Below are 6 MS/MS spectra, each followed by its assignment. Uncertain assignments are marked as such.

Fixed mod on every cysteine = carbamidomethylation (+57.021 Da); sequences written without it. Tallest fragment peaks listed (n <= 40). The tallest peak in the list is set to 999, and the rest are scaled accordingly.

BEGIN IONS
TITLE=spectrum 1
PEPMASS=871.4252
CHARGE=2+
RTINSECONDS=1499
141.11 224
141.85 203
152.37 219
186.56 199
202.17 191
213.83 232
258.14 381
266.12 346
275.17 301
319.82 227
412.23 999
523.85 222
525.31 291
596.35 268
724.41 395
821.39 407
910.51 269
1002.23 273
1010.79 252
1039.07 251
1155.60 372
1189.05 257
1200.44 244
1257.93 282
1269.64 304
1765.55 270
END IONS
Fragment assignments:
258.14	y2-NH3
266.12	int(HQ)
275.17	y2
412.23	y3
525.31	y4
596.35	y5
724.41	y6
821.39	y19 2+
910.51	y8
1155.60	y11
1269.64	y13
Peptide matches:
1) VSGGGGGGGGGMSVQAIHQK as its M+1 isotope - 90%

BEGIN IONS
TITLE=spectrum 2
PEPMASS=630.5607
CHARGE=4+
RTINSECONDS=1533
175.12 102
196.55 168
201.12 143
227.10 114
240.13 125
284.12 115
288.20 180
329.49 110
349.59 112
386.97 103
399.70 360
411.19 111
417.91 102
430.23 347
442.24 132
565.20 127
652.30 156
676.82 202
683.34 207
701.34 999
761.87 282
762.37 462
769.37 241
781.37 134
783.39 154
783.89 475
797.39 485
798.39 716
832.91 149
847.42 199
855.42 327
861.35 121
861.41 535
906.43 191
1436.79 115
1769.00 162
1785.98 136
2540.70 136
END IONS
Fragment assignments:
284.12	int(PGE)
399.70	y8 2+
430.23	y4
676.82	b14 2+
683.34	y7-H2O
701.34	y7
761.87	b16 2+
762.37	b16 2+ 13C
781.37	y8-NH3
783.39	y25 3+
797.39	b17 2+
798.39	y8
832.91	b18 2+
855.42	y9
861.41	b19 2+
Peptide matches:
1) GNRGETGPAGRP(+15.99)GELGAAGPP(+15.99)GTPGEK - 30%

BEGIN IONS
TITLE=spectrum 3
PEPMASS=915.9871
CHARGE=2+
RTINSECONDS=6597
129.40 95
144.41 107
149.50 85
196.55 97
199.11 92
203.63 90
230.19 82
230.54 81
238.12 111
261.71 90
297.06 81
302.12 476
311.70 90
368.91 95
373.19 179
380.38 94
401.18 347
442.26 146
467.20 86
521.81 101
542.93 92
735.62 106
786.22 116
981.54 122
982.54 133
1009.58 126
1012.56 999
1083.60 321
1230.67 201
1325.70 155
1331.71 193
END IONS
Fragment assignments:
302.12	b3
373.19	a4
401.18	b4
1012.56	y9
1083.60	y10
1230.67	y11
1331.71	y12
Peptide matches:
1) P(+15.99)GMVVTFAPPQLTTEVK - 75%
2) PGM(+15.99)VVTFAPPQLTTEVK - 10%

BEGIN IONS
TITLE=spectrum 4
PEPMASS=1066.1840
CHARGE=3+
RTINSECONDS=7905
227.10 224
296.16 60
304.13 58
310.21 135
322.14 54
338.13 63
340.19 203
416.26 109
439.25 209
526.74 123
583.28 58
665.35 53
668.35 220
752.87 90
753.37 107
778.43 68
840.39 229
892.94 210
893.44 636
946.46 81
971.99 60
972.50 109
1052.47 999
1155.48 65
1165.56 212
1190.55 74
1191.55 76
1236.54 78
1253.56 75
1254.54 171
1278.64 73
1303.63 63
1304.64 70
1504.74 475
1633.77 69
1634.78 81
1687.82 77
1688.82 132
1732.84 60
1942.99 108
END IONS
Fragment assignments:
227.10	int(EP)
304.13	b3-H2O
310.21	int(LVP)
322.14	b3
340.19	int(PEI)
416.26	y3
439.25	int(PIVE)
526.74	y9 2+
583.28	y10 2+
665.35	int(PIVEPE)
668.35	y5
752.87	y13 2+
753.37	y13 2+ 13C
840.39	y7
971.99	y17 2+
972.50	y17 2+ 13C
1052.47	y9
1155.48	b10
1165.56	y10
1190.55	b11-CH4SO
1191.55	b11-CH4SO 13C
1236.54	b11-H2O
1254.54	b11
1278.64	y11
1504.74	y13
1633.77	y14
1634.78	y14 13C
1732.84	y15
1942.99	y17
Peptide matches:
1) YASICQM(+15.99)N(+0.98)GLVPIVEPEILPDGDHDLQR - 80%

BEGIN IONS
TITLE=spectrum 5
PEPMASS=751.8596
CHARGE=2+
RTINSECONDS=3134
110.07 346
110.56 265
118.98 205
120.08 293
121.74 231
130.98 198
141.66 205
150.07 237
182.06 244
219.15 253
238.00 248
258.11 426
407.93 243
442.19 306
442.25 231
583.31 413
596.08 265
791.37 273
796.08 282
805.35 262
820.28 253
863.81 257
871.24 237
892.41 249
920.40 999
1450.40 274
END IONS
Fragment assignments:
258.11	y2-H2O
583.31	y5
791.37	b7
892.41	a8
920.40	b8
Peptide matches:
1) VERADGYEPPIQE - 60%

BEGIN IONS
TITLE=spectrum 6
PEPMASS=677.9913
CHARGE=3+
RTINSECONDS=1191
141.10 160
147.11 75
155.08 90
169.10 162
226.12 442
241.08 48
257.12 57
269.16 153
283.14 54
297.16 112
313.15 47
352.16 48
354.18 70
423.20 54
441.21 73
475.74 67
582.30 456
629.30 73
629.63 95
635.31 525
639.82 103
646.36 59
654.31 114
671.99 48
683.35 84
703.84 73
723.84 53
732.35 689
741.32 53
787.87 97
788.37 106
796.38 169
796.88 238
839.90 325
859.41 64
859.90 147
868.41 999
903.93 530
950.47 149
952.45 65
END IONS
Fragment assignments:
141.10	int(PA-CO)
155.08	int(GP)
169.10	int(PA)
226.12	b3
269.16	a4
283.14	int(GPAG)
297.16	b4
313.15	int(PAGS)
354.18	b5
423.20	b6-H2O
441.21	b6
475.74	y10 2+
582.30	y12 2+
635.31	y20 3+
639.82	y13 2+
654.31	y21 3+
671.99	precursor-H2O 3+
683.35	y7
703.84	y14 2+
723.84	y15-NH3 2+
732.35	y15 2+
787.87	y16-NH3 2+
788.37	y16-NH3 2+ 13C
796.38	y16 2+
796.88	y16 2+ 13C
839.90	y17 2+
859.41	y18-H2O 2+
859.90	y18-NH3 2+
868.41	y18 2+
903.93	y19 2+
950.47	y10
952.45	y20 2+
Peptide matches:
1) AGPAGSQGQDGRP(+15.99)GPP(+15.99)GPSGPR - 60%
2) AGPAGSQGQDGRP(+15.99)GPPGPSGP(+15.99)R - 5%
3) AGPAGSQGQDGRP(+15.99)GPPGP(+15.99)SGPR - 5%

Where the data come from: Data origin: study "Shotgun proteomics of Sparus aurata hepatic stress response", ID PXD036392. Organism of origin: Sparus aurata. Proteins were subjected to digestion with trypsin. Data were collected on Q Exactive.